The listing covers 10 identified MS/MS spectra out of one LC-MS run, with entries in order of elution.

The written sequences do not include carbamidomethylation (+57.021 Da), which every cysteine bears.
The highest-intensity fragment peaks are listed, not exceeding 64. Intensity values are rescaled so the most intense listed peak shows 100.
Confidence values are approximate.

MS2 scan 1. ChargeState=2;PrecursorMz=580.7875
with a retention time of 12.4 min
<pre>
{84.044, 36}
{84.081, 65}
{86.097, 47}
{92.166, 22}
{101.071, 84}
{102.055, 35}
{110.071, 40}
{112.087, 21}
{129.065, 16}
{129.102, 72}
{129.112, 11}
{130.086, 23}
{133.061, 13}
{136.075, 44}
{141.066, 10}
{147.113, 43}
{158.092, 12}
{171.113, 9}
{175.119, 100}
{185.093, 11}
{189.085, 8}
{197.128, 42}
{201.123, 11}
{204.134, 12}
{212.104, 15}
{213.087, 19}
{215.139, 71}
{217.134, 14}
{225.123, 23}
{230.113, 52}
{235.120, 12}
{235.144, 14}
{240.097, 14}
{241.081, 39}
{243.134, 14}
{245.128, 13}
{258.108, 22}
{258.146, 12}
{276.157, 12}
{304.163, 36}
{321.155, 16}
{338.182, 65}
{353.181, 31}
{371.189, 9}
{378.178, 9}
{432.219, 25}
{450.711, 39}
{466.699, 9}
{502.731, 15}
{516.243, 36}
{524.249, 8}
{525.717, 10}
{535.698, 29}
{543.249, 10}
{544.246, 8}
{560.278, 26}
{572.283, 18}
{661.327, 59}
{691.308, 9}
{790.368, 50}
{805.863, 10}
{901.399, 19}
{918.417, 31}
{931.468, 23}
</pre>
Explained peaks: 175.119 y1, 304.163 y2, 432.219 y3, 560.278 y4, 661.327 y5, 790.368 y6, 918.417 y7, 243.134 b2, 371.189 b3, 158.092 y1-17, 543.249 y4-17, 901.399 y7-17, 450.711 y7-18^2, 225.123 b2-18, 353.181 b3-18, 102.055 a1, 215.139 a2, 84.044 immonium E-18, 86.097 immonium L/I, 101.071 immonium Q, 112.087 immonium R-17
Ranked matches: {"ELQETQQER": 0.99}
Molecular formula: C46H77N15O20
Matched intensity: 45%
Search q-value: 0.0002

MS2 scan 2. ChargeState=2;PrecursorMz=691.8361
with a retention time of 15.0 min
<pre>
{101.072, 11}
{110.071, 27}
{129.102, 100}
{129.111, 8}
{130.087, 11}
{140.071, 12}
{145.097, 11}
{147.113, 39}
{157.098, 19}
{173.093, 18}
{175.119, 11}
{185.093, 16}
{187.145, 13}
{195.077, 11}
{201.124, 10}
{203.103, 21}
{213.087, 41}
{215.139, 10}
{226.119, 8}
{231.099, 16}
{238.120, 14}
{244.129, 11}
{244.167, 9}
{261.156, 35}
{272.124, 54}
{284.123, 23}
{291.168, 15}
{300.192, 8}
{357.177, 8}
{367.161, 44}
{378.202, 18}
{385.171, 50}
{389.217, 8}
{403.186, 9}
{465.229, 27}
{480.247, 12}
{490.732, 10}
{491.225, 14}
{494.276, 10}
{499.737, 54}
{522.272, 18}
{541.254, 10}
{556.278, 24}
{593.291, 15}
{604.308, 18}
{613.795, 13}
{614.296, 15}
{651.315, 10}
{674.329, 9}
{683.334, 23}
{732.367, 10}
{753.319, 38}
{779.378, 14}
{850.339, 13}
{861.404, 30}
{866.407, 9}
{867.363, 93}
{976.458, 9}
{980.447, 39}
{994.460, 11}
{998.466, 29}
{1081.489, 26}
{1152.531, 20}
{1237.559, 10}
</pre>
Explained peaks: 147.113 y1, 261.156 y2, 389.217 y3, 604.308 y5, 732.367 y6, 861.404 y7, 998.466 y8, 499.737 y8^2, 556.278 y9^2, 613.795 y10^2, 157.098 b2, 272.124 b3, 522.272 b5, 651.315 b6, 779.378 b7, 866.407 b8, 994.460 b9, 130.087 y1-17, 980.447 y8-18, 490.732 y8-18^2, 491.225 y8-17^2, 976.458 b9-18, 129.102 a2, 244.129 a3, 494.276 a5, 683.334 parent-17^2, 101.072 immonium Q, 110.071 immonium H, 614.296 y10^2 iso1
Ranked matches: {"GVDLHEQSQQNK": 0.99}
Molecular formula: C56H91N19O22
Matched intensity: 50%
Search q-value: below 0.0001

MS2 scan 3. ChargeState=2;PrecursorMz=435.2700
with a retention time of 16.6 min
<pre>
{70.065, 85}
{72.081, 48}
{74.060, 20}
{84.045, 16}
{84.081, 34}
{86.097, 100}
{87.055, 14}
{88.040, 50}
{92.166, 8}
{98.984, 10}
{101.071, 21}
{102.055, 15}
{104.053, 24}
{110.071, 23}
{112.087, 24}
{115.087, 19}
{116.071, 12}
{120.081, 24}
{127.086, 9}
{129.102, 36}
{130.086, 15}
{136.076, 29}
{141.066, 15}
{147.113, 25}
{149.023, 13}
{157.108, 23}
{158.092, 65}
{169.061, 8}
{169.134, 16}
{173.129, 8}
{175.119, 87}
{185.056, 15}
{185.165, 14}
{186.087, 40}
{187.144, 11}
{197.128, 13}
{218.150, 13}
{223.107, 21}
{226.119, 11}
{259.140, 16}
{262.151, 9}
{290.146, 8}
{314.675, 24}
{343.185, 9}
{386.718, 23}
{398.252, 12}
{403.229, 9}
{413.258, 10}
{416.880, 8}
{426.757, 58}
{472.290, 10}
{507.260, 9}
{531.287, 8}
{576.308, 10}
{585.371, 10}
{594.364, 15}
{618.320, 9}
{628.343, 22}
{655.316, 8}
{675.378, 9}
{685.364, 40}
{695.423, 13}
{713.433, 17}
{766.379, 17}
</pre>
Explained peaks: 175.119 y1, 472.290 y4, 585.371 y5, 713.433 y6, 398.252 b3, 695.423 b6, 157.108 y1-18, 158.092 y1-17, 259.140 y2-17, 426.757 parent-17^2, 70.065 immonium P, 72.081 immonium V, 74.060 immonium T, 84.045 immonium Q-17, 86.097 immonium L/I, 101.071 immonium Q, 112.087 immonium R-17
Ranked matches: {"RQLPVTR": 0.99}
Molecular formula: C37H68N14O10
Matched intensity: 44%
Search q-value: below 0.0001

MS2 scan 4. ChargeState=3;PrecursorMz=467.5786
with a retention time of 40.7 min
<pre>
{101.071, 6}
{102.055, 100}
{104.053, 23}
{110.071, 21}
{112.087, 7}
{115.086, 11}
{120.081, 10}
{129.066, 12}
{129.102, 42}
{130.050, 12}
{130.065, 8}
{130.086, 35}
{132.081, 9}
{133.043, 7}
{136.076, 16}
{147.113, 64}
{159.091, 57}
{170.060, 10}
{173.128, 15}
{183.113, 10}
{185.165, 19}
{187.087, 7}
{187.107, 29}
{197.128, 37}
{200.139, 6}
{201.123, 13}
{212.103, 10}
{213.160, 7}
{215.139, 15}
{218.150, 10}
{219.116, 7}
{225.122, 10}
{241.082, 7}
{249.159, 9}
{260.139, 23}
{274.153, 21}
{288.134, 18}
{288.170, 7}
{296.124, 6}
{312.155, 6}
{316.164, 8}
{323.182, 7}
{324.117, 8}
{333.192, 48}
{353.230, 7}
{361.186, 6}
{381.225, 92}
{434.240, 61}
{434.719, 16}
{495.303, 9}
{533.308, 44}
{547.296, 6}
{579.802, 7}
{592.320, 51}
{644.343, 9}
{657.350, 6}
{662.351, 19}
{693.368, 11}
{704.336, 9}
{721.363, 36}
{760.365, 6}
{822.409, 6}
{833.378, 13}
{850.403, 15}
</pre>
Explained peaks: 147.113 y1, 333.192 y2, 434.240 y3, 533.308 y4, 662.351 y5, 579.802 y9^2, 129.102 y1-18, 130.086 y1-17, 316.164 y2-17, 644.343 y5-18, 225.122 b2-18, 381.225 b3-18, 592.320 b5-18, 721.363 b6-18, 361.186 b6-18^2, 850.403 b7-18, 102.055 a1, 215.139 a2, 173.128 int(VT-28), 183.113 int(VT-18), 201.123 int(VT), 212.103 int(PN), 260.139 int(TW-28), 288.134 int(TW), 112.087 immonium R-17, 159.091 immonium W
Ranked matches: {"ELRPNEEVTWK": 0.99}
Molecular formula: C62H97N17O20
Matched intensity: 66%
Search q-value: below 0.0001

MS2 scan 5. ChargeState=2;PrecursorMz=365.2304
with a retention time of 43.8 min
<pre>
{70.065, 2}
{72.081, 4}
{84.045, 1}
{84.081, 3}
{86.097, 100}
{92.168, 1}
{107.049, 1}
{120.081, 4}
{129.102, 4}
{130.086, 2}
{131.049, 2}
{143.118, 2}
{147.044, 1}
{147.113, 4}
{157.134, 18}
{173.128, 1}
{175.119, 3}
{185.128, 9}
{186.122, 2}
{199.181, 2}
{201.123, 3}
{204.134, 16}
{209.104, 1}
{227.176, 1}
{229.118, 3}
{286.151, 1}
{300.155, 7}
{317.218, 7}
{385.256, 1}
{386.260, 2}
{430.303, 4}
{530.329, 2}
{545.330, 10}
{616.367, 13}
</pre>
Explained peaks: 147.113 y1, 204.134 y2, 317.218 y3, 430.303 y4, 545.330 y5, 616.367 y6, 185.128 b2, 300.155 b3, 129.102 y1-18, 130.086 y1-17, 157.134 a2, 199.181 int(LL-28), 201.123 int(DL-28), 227.176 int(LL), 229.118 int(DL), 84.081 immonium K-17, 86.097 immonium L/I
Ranked matches: {"LADLLGK": 0.99}
Molecular formula: C33H60N8O10
Matched intensity: 86%
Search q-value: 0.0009

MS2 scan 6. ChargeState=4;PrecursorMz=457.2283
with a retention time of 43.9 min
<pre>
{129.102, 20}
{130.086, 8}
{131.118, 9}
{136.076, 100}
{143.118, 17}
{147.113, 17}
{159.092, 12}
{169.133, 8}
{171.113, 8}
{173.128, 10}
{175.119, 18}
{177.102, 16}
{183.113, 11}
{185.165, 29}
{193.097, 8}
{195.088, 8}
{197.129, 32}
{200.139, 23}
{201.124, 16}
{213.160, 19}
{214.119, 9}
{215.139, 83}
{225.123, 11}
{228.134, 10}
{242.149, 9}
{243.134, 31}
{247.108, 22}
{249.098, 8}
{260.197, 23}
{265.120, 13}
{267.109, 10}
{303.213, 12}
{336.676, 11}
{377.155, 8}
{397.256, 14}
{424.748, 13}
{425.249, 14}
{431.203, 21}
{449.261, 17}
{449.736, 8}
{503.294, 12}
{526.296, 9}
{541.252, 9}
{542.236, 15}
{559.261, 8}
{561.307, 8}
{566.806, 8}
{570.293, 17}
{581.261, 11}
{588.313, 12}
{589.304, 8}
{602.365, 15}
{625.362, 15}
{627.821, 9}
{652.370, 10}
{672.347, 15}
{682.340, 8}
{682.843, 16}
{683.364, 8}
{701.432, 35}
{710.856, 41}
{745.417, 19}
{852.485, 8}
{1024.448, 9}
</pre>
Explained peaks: 147.113 y1, 260.197 y2, 397.256 y3, 526.296 y4, 625.362 y5, 852.485 y7, 588.313 y10^2, 682.340 y12^2, 710.856 y13^2, 243.134 b2, 129.102 y1-18, 130.086 y1-17, 225.123 b2-18, 215.139 a2, 136.076 immonium Y
Ranked matches: {"LEYGGMGHEVQVEHIK": 0.99}
Molecular formula: C80H124N22O25S
Matched intensity: 38%
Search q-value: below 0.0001

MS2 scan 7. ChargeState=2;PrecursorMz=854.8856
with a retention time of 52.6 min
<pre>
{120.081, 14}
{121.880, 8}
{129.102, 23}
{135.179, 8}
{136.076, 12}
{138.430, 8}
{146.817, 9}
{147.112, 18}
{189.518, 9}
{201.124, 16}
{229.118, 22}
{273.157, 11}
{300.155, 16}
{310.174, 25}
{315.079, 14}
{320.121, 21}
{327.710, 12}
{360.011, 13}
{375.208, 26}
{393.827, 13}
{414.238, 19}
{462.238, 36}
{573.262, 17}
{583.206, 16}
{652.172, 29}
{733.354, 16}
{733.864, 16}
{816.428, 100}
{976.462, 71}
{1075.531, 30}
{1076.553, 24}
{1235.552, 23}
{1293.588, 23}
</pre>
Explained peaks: 147.112 y1, 375.208 y3, 462.238 y4, 816.428 y8, 976.462 y9, 1075.531 y10, 1235.552 y11, 229.118 b2, 129.102 y1-18, 201.124 a2
Ranked matches: {"LDSTGCVCPSGLSPMK": 0.99}
Molecular formula: C69H117N19O25S3
Matched intensity: 51%
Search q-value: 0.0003

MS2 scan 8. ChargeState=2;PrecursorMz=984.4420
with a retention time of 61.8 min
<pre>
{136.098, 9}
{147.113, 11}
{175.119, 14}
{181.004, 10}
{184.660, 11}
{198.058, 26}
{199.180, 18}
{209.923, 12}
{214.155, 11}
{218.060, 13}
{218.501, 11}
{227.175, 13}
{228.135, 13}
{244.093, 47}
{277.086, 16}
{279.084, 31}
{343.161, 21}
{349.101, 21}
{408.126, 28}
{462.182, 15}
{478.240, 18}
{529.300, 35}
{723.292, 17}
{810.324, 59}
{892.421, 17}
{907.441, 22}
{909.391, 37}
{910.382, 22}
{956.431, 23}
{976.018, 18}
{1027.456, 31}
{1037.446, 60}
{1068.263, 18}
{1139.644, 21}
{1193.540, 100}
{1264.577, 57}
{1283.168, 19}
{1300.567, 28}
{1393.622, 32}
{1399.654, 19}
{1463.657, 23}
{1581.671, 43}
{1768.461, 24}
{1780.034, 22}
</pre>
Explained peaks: 175.119 y1, 723.292 y5, 810.324 y6, 909.391 y7, 1037.446 y8, 1193.540 y10, 1264.577 y11, 1393.622 y12, 1581.671 y14, 227.175 b2, 199.180 a2, 218.060 int(CG), 228.135 int(VQ), 349.101 int(CGM), 462.182 int(LCGM)
Ranked matches: {"LLCGMEAGVQVSCMQER": 0.99}
Molecular formula: C78H134N24O27S4
Matched intensity: 46%
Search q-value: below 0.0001

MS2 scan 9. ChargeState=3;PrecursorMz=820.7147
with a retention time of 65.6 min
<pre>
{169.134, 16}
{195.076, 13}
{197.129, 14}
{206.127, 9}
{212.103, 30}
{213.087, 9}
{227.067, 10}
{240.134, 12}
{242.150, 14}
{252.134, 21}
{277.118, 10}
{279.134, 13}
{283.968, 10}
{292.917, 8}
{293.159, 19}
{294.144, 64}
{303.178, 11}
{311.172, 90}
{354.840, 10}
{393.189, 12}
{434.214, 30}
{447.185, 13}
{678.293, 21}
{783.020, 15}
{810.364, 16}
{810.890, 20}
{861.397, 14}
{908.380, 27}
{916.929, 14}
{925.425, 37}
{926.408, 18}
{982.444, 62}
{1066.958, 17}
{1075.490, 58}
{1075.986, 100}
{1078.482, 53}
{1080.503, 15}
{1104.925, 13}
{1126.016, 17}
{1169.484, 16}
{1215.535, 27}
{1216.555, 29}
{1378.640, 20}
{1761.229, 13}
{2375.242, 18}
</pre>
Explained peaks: 303.178 y2, 434.214 y3, 678.293 y5, 908.380 y7, 1078.482 y9, 1215.535 y10, 925.425 y15^2, 982.444 y16^2, 1075.490 y17^2, 212.103 b2, 311.172 b3, 1066.958 y17-17^2, 195.076 b2-17, 293.159 b3-18, 294.144 b3-17, 169.134 int(PV-28), 197.129 int(PV), 242.150 int(LQ), 1075.986 y17^2 iso1
Ranked matches: {"NPVWNETLQYHGITEEDMQR": 0.99}
Molecular formula: C106H158N30O36S
Matched intensity: 65%
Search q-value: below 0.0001

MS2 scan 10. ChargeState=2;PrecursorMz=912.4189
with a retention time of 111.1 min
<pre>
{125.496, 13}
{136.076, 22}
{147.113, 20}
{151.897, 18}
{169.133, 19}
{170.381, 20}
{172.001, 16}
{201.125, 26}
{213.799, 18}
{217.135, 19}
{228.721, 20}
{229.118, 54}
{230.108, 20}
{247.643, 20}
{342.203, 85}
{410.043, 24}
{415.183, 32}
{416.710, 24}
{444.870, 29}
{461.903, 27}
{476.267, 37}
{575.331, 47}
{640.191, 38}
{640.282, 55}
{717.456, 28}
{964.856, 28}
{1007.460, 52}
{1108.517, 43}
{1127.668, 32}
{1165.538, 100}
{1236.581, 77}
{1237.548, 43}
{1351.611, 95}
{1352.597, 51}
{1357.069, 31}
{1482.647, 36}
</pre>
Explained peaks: 476.267 y4, 575.331 y5, 1007.460 y9, 1108.517 y10, 1165.538 y11, 1236.581 y12, 1351.611 y13, 1482.647 y14, 229.118 b2, 342.203 b3, 201.125 a2
Ranked matches: {"LDLMDAGTDAMDVLMGR": 0.99}
Molecular formula: C74H126N20O27S3
Matched intensity: 49%
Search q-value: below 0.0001

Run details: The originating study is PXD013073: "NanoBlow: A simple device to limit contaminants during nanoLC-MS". Species sampled: Mus musculus. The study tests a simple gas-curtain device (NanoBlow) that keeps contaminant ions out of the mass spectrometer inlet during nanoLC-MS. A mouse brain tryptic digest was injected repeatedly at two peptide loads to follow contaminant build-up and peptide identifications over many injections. Recorded for this sample: material: brain tryptic digest; dose: 100 ng peptide injected. Enzyme used for proteolysis: trypsin. How were the spectra acquired? On Q Exactive, using HCD.